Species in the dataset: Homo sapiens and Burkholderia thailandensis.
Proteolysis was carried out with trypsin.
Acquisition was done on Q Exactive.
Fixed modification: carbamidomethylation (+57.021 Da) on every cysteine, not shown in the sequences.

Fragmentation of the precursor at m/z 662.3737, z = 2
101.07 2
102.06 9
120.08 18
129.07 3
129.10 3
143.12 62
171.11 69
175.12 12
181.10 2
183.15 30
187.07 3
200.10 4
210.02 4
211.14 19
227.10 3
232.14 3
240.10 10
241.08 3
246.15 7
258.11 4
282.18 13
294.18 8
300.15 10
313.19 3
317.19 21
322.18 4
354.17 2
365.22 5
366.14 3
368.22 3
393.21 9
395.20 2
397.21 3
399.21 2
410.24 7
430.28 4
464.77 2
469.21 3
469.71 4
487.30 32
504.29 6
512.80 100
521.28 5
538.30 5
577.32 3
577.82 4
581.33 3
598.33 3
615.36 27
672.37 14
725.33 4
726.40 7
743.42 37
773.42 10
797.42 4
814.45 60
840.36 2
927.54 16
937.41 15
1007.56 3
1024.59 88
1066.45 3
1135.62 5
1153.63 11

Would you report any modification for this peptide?
None.

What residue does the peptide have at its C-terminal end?
R, arginine.

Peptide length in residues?
13 residues in total.

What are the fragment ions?
- 175.12: y1
- 246.15: y2
- 317.19: y3
- 430.28: y4
- 487.30: y5
- 615.36: y6
- 743.42: y7
- 814.45: y8
- 927.54: y9
- 1024.59: y10
- 512.80: y10++
- 1153.63: y11
- 577.32: y11++
- 171.11: b2
- 300.15: b3
- 397.21: b4
- 581.33: b6
- 1007.56: b10
- 598.33: y6-NH3
- 726.40: y7-NH3
- 797.42: y8-NH3
- 399.21: y8-NH3++
- 504.29: y10-NH3++
- 1135.62: y11-H2O
- 143.12: a2
- 183.15: int PL-CO
- 200.10: int AQ
- 211.14: int PL
- 227.10: int EP
- 282.18: int PLA
- 313.19: int LAQ
- 410.24: int PLAQ
- 538.30: int PLAQQ
- 101.07: imm(Q)
- 102.06: imm(E)
- 577.82: y11++ isotope

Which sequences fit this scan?
#1 AVEPLAQQGIAAR (confidence 0.99)

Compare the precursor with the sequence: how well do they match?
The error is +1.7 ppm relative to the theoretical m/z of 662.3726.

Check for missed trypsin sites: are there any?
Missed sites: 0.

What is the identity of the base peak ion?
m/z 512.80 represents y10++, namely the last 10 residues (PLAQQGIAAR), charge 2+.

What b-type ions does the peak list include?
b2, b3, b4, b6 and b10.